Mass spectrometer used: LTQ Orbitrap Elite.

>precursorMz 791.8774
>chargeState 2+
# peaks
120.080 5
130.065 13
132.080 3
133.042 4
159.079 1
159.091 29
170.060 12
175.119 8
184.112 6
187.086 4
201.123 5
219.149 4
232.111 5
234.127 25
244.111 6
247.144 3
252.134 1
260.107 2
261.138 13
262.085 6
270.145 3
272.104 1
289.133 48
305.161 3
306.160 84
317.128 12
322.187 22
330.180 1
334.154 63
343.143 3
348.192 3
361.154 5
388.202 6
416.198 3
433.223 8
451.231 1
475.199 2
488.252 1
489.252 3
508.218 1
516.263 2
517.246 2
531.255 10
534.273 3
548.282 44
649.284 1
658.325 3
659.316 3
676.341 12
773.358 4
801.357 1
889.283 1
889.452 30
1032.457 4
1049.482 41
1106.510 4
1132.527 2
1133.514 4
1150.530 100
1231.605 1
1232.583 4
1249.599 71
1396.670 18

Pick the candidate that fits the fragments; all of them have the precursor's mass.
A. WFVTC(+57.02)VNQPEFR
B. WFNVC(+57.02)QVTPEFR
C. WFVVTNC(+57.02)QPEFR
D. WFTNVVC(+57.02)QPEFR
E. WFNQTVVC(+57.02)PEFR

A. The b and y ions that match come to 14 for A, 8 for B, 11 for C, 9 for D and 8 for E.

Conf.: secure, 99%
Ion assignments:
- 175.12: y1 +R
- 322.19: y2 +F
- 451.23: y3 +E
- 548.28: y4 +P
- 676.34: y5 +Q
- 889.45: y7 +VN
- 1049.48: y8 +C(+57.02)
- 1150.53: y9 +T
- 1249.60: y10 +V
- 1396.67: y11 +F
- 334.15: b2 +WF
- 433.22: b3 +V
- 534.27: b4 +T
- 1132.53: b9
- 305.16: y2-17
- 531.26: y4-17
- 658.33: y5-18
- 659.32: y5-17
- 773.36: y6-17
- 1032.46: y8-17
- 1133.51: y9-17
- 1232.58: y10-17
- 516.26: b4-18
- 306.16: a2
- 201.12: int. VT
- 219.15: int. FV-28
- 232.11: int. C(+57.02)V-28
- 247.14: int. FV
- 260.11: int. C(+57.02)V
- 262.09: int. TC(+57.02)
- 330.18: int. FVT-18
- 343.14: int. VTC(+57.02)-18
- 348.19: int. FVT
- 361.15: int. VTC(+57.02)
- 475.20: int. TC(+57.02)VN
- 508.22: int. FVTC(+57.02)
- 120.08: F immonium
- 133.04: C(cam) immonium
- 159.09: W immonium